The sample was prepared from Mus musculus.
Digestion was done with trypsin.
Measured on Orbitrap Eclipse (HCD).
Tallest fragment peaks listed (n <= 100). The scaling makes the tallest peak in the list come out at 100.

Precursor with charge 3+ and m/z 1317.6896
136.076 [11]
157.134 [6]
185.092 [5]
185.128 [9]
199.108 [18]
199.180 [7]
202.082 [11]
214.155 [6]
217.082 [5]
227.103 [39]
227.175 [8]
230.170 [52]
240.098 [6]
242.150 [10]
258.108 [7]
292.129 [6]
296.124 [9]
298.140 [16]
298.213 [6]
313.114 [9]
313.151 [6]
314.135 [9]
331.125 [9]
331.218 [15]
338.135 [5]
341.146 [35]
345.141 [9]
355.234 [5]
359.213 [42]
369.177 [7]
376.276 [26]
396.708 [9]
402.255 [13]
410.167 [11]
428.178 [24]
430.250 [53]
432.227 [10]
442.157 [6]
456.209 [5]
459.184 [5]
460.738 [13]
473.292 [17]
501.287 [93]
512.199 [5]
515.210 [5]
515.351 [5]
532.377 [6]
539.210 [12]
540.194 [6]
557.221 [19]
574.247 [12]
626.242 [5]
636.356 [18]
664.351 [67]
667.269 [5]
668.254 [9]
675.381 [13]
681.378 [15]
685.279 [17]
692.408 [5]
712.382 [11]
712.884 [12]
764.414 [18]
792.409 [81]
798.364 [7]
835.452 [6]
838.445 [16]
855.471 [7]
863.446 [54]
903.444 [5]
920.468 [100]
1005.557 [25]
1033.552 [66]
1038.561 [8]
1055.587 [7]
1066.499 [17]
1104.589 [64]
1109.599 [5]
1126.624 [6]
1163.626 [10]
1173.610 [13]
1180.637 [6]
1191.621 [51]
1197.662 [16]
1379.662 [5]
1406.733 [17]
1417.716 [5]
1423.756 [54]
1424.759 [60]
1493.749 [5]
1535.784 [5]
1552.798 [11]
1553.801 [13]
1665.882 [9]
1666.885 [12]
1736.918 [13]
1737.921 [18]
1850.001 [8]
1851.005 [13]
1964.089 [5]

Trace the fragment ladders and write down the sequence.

Taking the precursor at m/z 1317.6896 with its charge of 3+, we get a neutral mass of 3950.047 Da.

y ladder, starting at 19.018 for water plus a proton, read from the C-terminus:
y1 376.276: +357.258 = K(+229.16)
y2 532.377: +156.101 = R
y3 692.408: +160.031 = C(+57.02)
y4 855.471: +163.063 = Y
y6 1055.587: +200.116 = a gap that could be L/I + S, or T + V
y7 1126.624: +71.037 = A
y8 1197.662: +71.038 = A
y10 1423.756: +226.094 = a gap that could be E + P
y11 1552.798: +129.042 = E
y12 1665.882: +113.084 = L/I
y13 1736.918: +71.036 = A
y14 1850.001: +113.083 = L/I
How far from the last y ion to MH+? 2101.05 = an open gap

b series, N-terminal end first, starting from the mass of a proton (1.007):
b1 359.213: +358.206 = E with the terminal +229.16
b2 430.250: +71.037 = A
b3 501.287: +71.037 = A
b4 664.351: +163.064 = Y
b5 792.409: +128.058 = Q
b6 863.446: +71.037 = A
b7 920.468: +57.022 = G
b8 1033.552: +113.084 = L/I
b9 1104.589: +71.037 = A
b10 1191.621: +87.032 = S
b12 1417.716: +226.095 = a gap that could be E + P

Given the precursor mass, the b ion at 1417.716 and the y ion at 1850.001 break bonds that are 684.34 apart: an open gap

These steps get as far as [TMT6plex]-EAAYQAGLAS<gap 226.095><gap 684.34>LALE<gap 226.094>AA<gap 200.116>YC[Carbamidomethyl]RK[TMT6plex], leaving the gaps open. L stands for leucine or isoleucine, which have the same mass.

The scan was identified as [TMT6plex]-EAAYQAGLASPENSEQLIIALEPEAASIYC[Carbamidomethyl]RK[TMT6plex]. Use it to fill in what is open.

PE accounts for the 226.095 gap (calc. 226.095).
NSEQLI accounts for the 684.34 gap (calc. 684.344).
PE accounts for the 226.094 gap (calc. 226.095).
SI accounts for the 200.116 gap (calc. 200.116).
The whole peptide comes to 3950.050 Da, against 3950.047 measured.

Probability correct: 0.99
Annotation: 136.076: imm(Y); 157.134: int(LA-CO); 185.092: int(SP); 185.128: int(LA); 199.108: int(PE-CO); 199.180: int(LI-CO); 202.082: int(NS); 214.155: int(QL-CO); 217.082: int(SE); 227.103: int(PE); 227.175: int(LI); 230.170: whole tag; 240.098: int(EQ-H2O); 242.150: int(QL); 258.108: int(EQ); 292.129: int(YQ); 296.124: int(SPE-H2O); 298.140: int(PEA); 298.213: int(IIA); 313.114: int(ENS-H2O); 314.135: int(SPE); 331.125: int(ENS); 331.218: a(1); 341.146: int(PEN); 345.141: int(SEQ); 355.234: int(QLI); 359.213: b(1); 369.177: int(PEAA); 376.276: y(1); 402.255: a(2); 428.178: int(SPEN); 430.250: b(2); 456.209: int(PEAAS); 459.184: int(NSEQ); 473.292: a(3); 501.287: b(3); 515.351: y(2)-NH3; 532.377: y(2); 557.221: int(PENSE); 636.356: a(4); 664.351: b(4); 675.381: y(3)-NH3; 685.279: int(PENSEQ); 692.408: y(3); 712.382: y(10)^2; 712.884: y(10)^2+i; 764.414: a(5); 792.409: b(5); 835.452: a(6); 838.445: y(4)-NH3; 855.471: y(4); 863.446: b(6); 903.444: b(7)-NH3; 920.468: b(7); 1005.557: a(8); 1033.552: b(8); 1038.561: y(6)-NH3; 1055.587: y(6); 1104.589: b(9); 1109.599: y(7)-NH3; 1126.624: y(7); 1163.626: a(10); 1173.610: b(10)-H2O; 1180.637: y(8)-NH3; 1191.621: b(10); 1197.662: y(8); 1406.733: y(10)-NH3; 1417.716: b(12); 1423.756: y(10); 1424.759: y(10)+i; 1535.784: y(11)-NH3; 1552.798: y(11); 1553.801: y(11)+i; 1665.882: y(12); 1666.885: y(12)+i; 1736.918: y(13); 1737.921: y(13)+i; 1850.001: y(14); 1851.005: y(14)+i